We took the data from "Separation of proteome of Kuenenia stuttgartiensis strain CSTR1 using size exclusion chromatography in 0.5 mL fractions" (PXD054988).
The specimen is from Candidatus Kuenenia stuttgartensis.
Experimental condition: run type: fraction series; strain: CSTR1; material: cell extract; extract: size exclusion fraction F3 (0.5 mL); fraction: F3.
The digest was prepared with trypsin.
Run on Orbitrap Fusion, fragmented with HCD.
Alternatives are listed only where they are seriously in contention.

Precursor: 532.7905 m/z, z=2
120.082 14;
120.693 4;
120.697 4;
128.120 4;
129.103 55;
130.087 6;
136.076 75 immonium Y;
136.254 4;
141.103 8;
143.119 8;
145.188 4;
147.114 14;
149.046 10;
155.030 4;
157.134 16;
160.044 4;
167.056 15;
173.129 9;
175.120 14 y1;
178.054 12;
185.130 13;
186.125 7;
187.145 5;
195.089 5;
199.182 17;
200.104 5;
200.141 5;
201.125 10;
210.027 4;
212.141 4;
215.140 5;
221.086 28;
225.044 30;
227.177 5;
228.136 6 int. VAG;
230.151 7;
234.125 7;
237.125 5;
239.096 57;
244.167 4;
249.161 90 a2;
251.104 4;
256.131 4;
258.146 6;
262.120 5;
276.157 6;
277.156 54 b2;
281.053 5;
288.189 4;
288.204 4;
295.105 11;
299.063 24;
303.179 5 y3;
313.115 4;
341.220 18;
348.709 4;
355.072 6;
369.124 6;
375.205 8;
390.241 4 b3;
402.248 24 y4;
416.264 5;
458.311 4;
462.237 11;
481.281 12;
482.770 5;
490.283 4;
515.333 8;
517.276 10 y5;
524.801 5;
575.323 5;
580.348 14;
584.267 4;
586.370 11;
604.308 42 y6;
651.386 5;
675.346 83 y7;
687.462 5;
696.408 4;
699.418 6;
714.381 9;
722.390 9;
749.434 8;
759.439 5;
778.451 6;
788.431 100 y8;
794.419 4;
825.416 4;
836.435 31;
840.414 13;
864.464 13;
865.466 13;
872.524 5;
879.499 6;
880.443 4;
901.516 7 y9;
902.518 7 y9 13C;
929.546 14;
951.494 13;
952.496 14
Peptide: YLIASDVAGR - confident, 99%
Mods: none; Formula: C47H77N13O15; Calculated mass: 1063.5662 Da; Backbone bonds with an ion: 8 of 9